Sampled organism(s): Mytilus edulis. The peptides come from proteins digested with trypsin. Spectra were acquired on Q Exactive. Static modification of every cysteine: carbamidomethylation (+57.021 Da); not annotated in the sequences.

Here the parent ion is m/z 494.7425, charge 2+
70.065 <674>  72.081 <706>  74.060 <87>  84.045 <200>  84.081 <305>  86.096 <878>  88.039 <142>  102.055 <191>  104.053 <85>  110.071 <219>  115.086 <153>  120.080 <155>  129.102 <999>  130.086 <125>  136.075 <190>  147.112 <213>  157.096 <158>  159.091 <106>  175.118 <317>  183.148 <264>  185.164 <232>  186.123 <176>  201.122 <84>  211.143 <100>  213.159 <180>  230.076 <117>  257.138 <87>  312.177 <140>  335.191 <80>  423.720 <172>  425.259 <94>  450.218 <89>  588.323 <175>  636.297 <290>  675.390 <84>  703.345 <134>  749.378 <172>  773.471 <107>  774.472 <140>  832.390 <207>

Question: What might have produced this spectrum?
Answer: GVEDYIHR 90%

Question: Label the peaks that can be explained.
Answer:
m/z 72.081: Imm-V
m/z 84.045: Imm-E-H2O
m/z 86.096: Imm-L/I
m/z 88.039: Imm-D
m/z 102.055: Imm-E
m/z 110.071: Imm-H
m/z 129.102: a2+
m/z 136.075: Imm-Y
m/z 157.096: b2+
m/z 175.118: y1+
m/z 312.177: y2+
m/z 425.259: y3+
m/z 588.323: y4+
m/z 703.345: y5+
m/z 832.390: y6+

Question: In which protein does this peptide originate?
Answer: RNA helicase (MEDL_34609, A0A8S3SL76), residues 589 to 596.

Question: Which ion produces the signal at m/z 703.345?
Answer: Peak m/z 703.345 -> y5+: the last 5 residues (DYIHR), charge 1+.

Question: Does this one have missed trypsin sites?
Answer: None were missed.